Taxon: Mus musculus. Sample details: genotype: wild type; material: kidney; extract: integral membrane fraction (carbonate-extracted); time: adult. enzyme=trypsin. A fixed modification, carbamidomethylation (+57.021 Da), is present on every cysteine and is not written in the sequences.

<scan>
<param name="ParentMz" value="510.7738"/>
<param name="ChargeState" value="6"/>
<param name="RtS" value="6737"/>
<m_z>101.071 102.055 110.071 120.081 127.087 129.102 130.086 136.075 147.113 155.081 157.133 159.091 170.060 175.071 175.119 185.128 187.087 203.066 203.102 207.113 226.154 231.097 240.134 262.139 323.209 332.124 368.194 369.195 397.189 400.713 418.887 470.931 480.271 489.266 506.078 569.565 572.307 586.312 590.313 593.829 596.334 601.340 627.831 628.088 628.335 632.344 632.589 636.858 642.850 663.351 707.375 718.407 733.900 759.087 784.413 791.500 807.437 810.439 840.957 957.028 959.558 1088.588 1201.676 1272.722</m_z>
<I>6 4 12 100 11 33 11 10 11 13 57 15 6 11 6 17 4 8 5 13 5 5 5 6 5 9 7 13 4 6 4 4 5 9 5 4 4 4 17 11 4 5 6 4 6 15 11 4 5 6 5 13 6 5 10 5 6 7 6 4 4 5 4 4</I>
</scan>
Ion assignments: 147.113 is y1+ | 262.139 is y2+ | 489.266 is y5+ | 590.313 is y6+ | 718.407 is y7+ | 959.558 is y9+ | 480.271 is y9++ | 1088.588 is y10+ | 1201.676 is y11+ | 601.340 is y11++ | 1272.722 is y12+ | 636.858 is y12++ | 733.900 is y14++ | 807.437 is y15++ | 957.028 is y17++ | 759.087 is y20+++ | 810.439 is y22+++ | 185.128 is b2+ | 129.102 is y1-H2O+ | 130.086 is y1-NH3+ | 572.307 is y6-H2O+ | 157.133 is a2+ | 127.087 is internal-PG-CO | 155.081 is internal-PG | 175.071 is internal-DS-CO | 203.066 is internal-DS | 226.154 is internal-PK | 323.209 is internal-PPK | 101.071 is imm(Q) | 102.055 is imm(E) | 110.071 is imm(H) | 120.081 is imm(F) | 159.091 is imm(W)
Best candidate: ALDSFPGPPKHWLFGHALEIQKTGGLDK
ID confidence: 0.99
Close rivals: none close
Chemical formula: C143H215N37O38 | Calculated monoisotopic mass: 3058.6029 Da | Bonds covered: 15 of 27 | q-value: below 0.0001 | Species: Mus musculus